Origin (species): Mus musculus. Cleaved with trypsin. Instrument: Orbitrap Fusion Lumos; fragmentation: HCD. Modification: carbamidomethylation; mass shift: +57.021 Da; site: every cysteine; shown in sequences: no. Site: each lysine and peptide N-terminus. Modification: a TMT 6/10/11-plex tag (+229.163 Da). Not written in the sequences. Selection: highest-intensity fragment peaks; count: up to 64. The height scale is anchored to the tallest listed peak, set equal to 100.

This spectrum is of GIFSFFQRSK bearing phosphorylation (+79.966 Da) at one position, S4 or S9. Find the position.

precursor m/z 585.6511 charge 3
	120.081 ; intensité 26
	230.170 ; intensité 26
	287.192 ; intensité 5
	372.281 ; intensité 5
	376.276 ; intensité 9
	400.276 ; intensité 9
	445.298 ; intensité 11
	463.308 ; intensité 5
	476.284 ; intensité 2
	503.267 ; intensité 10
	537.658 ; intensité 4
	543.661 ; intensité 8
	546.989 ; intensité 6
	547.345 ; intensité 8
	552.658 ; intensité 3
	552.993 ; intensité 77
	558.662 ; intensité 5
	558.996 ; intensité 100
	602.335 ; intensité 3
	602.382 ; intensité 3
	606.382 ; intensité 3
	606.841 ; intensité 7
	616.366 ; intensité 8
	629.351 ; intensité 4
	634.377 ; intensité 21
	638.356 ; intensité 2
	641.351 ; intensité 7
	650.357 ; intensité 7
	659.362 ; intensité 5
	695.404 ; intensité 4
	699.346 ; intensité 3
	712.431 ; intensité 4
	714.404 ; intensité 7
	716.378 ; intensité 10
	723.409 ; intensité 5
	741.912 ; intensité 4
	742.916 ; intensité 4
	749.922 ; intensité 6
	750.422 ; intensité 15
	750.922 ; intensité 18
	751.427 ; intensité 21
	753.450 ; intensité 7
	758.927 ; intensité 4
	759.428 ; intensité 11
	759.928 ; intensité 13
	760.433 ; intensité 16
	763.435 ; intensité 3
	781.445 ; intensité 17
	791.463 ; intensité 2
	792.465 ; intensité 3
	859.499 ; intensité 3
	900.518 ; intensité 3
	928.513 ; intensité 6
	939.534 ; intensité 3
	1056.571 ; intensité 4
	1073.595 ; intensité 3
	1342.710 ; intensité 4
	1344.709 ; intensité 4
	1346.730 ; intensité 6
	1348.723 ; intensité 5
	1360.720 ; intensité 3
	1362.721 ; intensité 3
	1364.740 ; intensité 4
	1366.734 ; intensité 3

Localization to S9 is in line with b8++ at 606.841, b4 at 634.377 and b5 at 781.445; localization to S4 is not. The site is S9, and the peptide is written GIFSFFQRS[Phospho]K.

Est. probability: 99%
Identified fragments: 376.28 [y1], 287.19 [b1], 400.28 [b2], 547.35 [b3], 634.38 [b4], 781.45 [b5], 928.51 [b6], 1056.57 [b7], 606.84 [b8++], 445.30 [y2-H3PO4], 629.35 [y8-H3PO4++], 616.37 [b4-H2O], 763.44 [b5-H2O], 641.35 [b9-H3PO4++], 372.28 [a2], 606.38 [a4], 753.45 [a5], 900.52 [a6], 552.99 [prec-H3PO4+++], 120.08 [imm(F)], 230.17 [cleaved tag]